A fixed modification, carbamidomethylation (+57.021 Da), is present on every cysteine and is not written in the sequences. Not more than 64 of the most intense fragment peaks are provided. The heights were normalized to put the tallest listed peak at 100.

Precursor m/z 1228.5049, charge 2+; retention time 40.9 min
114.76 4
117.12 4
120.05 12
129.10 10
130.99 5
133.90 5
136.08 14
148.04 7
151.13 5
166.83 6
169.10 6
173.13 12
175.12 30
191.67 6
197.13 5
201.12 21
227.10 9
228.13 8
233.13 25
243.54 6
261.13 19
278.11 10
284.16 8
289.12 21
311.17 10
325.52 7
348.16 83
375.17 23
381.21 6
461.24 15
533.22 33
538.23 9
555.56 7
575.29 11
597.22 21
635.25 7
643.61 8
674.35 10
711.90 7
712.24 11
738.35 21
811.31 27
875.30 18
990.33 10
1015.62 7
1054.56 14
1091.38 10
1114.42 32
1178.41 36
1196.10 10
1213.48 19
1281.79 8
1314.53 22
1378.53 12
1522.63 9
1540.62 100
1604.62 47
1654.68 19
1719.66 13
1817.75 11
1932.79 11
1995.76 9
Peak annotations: 175.12 [y1], 597.22 [y4], 712.24 [y5], 875.30 [y6], 990.33 [y7], 1091.38 [y8], 1178.41 [y9], 1378.53 [y11], 1604.62 [y13], 1995.76 [y16], 201.12 [b2], 348.16 [b3], 461.24 [b4], 575.29 [b5], 738.35 [b6], 533.22 [y4-64], 811.31 [y6-64], 1114.42 [y9-64], 1213.48 [y10-64], 1314.53 [y11-64], 1540.62 [y13-64], 1654.68 [y14-64], 284.16 [b3-64], 674.35 [b6-64], 173.13 [a2], 375.17 [int(M[Oxidation]IN)], 538.23 [int(M[Oxidation]INY)], 136.08 [imm(Y)]
ID: SIM[Oxidation]INYNPETVSTDYDM[Oxidation]CDR [99%]
Modified residues: oxidation on M3 and oxidation on M17
Formula: C100H154N26O40S3
Theoretical neutral mass: 2454.9978 Da
Precursor mass error: -1.0 ppm
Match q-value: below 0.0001
Observed mass: 2454.995 Da
Order not shown by the fragments: S1-I2, P8-E9, T10-V11, M17-D19

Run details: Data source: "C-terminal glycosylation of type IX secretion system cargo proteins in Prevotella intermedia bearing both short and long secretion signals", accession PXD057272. Sample source (organism): Prevotella intermedia ATCC 25611 = DSM 20706. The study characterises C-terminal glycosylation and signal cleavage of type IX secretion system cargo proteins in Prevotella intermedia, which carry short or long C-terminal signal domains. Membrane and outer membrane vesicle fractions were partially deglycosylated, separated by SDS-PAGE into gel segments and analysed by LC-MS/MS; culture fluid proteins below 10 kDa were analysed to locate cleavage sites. Sample details: strain: ATCC 25611; medium: brain-heart infusion and tryptic soy broth with hemin, vitamin K and cysteine; time: 24 h growth. Enzymatic digestion was performed using trypsin. Measurements were performed with Orbitrap Fusion Lumos as the instrument.